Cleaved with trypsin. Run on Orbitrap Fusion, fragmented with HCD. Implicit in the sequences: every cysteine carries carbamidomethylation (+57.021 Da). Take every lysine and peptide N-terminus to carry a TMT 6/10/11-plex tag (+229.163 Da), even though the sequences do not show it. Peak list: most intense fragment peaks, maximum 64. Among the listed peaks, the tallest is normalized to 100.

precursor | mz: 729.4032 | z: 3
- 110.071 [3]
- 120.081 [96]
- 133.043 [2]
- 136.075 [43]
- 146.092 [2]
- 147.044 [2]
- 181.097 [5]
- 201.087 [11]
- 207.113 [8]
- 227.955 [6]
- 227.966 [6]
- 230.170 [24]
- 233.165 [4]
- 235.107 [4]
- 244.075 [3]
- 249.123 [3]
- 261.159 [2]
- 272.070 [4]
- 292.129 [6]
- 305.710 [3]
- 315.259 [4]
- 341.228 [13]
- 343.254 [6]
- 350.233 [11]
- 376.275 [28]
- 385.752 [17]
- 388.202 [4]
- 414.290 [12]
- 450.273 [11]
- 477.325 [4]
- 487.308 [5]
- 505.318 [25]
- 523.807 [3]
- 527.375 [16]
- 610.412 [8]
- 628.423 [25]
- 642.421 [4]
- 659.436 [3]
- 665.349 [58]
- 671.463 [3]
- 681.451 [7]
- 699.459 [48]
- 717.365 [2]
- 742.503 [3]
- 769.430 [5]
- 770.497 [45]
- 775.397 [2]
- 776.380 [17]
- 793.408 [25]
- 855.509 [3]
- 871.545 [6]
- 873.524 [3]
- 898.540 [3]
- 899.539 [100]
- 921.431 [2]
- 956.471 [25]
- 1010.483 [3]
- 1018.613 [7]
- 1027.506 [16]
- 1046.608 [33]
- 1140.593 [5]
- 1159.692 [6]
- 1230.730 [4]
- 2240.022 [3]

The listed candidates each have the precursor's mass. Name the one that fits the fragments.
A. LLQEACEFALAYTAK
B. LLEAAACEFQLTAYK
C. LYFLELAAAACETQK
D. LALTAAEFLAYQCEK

Answer: D

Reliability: confident
Marked peaks: [(376.275, "y1"), (505.318, "y2"), (665.349, "y3"), (793.408, "y4"), (956.471, "y5"), (1027.506, "y6"), (1140.593, "y7"), (343.254, "b1"), (414.290, "b2"), (527.375, "b3"), (628.423, "b4"), (699.459, "b5"), (770.497, "b6"), (899.539, "b7"), (1046.608, "b8"), (1159.692, "b9"), (1230.730, "b10"), (487.308, "y2-H2O"), (775.397, "y4-H2O"), (776.380, "y4-NH3"), (388.202, "y4-H2O²⁺"), (1010.483, "y6-NH3"), (610.412, "b4-H2O"), (681.451, "b5-H2O"), (315.259, "a1"), (671.463, "a5"), (742.503, "a6"), (871.545, "a7"), (1018.613, "a8"), (201.087, "internal-AE"), (207.113, "internal-AY-CO"), (233.165, "internal-FL-CO"), (235.107, "internal-AY"), (261.159, "internal-FL"), (292.129, "internal-YQ"), (120.081, "F immonium"), (133.043, "C(cam) immonium"), (136.075, "Y immonium"), (230.170, "intact tag")]